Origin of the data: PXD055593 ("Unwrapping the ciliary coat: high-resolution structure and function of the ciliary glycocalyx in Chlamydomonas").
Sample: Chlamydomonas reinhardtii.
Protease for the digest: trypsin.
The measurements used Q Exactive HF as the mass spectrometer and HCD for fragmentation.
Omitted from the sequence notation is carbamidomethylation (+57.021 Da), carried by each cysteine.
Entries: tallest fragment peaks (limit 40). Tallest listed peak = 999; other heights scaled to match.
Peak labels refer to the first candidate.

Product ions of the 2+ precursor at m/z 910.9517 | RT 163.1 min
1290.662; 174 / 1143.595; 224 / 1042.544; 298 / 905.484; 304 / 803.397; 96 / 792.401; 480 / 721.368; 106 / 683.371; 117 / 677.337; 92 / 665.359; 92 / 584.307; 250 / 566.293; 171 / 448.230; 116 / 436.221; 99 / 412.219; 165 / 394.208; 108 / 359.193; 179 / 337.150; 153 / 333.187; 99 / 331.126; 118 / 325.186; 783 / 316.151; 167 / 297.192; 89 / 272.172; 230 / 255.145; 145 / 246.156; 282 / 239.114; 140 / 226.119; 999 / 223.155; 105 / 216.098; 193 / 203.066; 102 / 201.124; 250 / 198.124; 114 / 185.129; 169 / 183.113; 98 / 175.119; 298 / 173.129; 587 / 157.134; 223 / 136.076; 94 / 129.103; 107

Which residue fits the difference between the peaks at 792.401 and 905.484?
A difference of 113.083 is observed; it matches leucine or isoleucine (L/I), residue mass 113.084.

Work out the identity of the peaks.
175.119 y1, 272.172 y2, 721.368 y6, 792.401 y7, 905.484 y8, 1042.544 y9, 1143.595 y10, 1290.662 y11, 201.124 b2, 316.151 b3, 255.145 y2-NH3, 183.113 b2-H2O, 173.129 a2, 331.126 internal-DSQ

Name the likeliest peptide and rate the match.
SIDSQFTHLAFSNTPR [0.99]